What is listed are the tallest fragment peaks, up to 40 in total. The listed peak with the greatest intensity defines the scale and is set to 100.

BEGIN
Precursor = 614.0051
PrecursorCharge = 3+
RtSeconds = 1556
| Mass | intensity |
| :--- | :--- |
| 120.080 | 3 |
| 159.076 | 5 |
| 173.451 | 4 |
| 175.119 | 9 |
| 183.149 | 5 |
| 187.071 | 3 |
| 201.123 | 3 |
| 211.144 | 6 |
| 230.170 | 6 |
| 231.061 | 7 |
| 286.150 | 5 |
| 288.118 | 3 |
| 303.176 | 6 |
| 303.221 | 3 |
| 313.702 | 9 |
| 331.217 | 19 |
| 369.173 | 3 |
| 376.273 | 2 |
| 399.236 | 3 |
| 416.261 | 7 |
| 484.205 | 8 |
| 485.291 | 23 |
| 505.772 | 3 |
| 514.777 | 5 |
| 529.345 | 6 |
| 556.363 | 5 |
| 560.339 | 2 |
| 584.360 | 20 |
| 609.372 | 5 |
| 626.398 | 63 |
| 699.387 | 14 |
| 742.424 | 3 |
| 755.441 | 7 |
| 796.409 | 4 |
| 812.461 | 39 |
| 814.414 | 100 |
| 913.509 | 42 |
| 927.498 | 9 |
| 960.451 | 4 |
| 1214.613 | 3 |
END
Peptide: [TMT6plex]-TPGVDDITGEPLIQR - secure
Modifications: a TMT 6/10/11-plex tag on the N-terminus | Explained intensity: 93% | Bond coverage: 13 of 14 | Neutral mass: 1838.993 Da | Order not fixed by the main ion series: P2-G3
Peak identities: 159.076 is internal TG | 175.119 is y1 | 183.149 is internal PL-CO | 187.071 is internal GE | 211.144 is internal PL | 230.170 is cleaved tag | 231.061 is internal DD | 286.150 is y2-NH3 | 288.118 is internal TGE | 303.176 is y2 | 303.221 is a1 | 313.702 is y5^2 | 331.217 is b1 | 399.236 is y3-NH3 | 416.261 is y3 | 484.205 is internal PGVDD | 485.291 is b3 | 529.345 is y4 | 556.363 is a4 | 584.360 is b4 | 609.372 is y5-NH3 | 626.398 is y5 | 699.387 is b5 | 755.441 is y6 | 796.409 is b6-H2O | 812.461 is y7 | 814.414 is b6 | 913.509 is y8 | 927.498 is b7 | 1214.613 is b10

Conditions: Organism(s): Arabidopsis thaliana. Quantitative proteomics of Arabidopsis thaliana seedlings comparing the gr1 mutant with wild type. Samples were TMT 6-plex labelled, pooled and fractionated by high pH reverse-phase HPLC, so each run is one fraction of the mixed sample. Sample conditions: material: seedling. Protein digestion was performed with trypsin. MS instrument: Q Exactive | fragmentation: HCD.